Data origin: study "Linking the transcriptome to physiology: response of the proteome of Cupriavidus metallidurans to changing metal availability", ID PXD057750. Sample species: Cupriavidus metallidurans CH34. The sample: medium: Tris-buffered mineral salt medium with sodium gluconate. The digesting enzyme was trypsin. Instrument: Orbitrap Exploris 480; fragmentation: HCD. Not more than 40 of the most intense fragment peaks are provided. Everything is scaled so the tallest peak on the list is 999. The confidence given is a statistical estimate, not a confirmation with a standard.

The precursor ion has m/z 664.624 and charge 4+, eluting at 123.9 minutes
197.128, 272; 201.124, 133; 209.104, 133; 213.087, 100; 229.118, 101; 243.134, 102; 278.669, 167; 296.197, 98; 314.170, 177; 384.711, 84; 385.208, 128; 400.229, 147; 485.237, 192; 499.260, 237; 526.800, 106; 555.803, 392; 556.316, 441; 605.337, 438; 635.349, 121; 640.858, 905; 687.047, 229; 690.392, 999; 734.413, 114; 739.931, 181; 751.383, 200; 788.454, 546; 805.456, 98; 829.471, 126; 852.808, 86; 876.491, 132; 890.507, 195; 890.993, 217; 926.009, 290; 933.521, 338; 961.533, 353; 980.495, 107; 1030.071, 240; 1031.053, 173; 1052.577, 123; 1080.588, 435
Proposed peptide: VALEAIHAAGFPVVAVLTQPDRPAGR (confidence 0.99)
Modifications: none
Molecular formula: C120H195N35O33
Calculated mass: 2654.4657 Da
Protein's organism: Cupriavidus metallidurans
Precursor neutral mass: 2654.467 Da
Residues the ladder does not order: A2-I6, T18-Q19, P20-D21, P23-R26
Ion assignments: 197.128 internal-PV; 209.104 internal-HA; 213.087 internal-PD; 243.134 internal-LE; 278.669 y(5)++; 296.197 internal-PVV; 314.170 internal-ALE; 384.711 y(7)++; 385.208 internal-ALEA; 400.229 y(4)+; 499.260 y(9)++; 555.803 y(10)++; 605.337 y(11)++; 640.858 y(12)++; 687.047 y(20)+++; 690.392 y(13)++; 734.413 b(7)+; 739.931 y(14)++; 751.383 y(7)-NH3+; 788.454 y(15)++; 805.456 b(8)+; 852.808 y(25)+++; 876.491 b(9)+; 890.507 y(17)++; 926.009 y(18)++; 933.521 b(10)+; 961.533 y(19)++; 980.495 y(9)-NH3+; 1030.071 y(20)++; 1080.588 b(11)+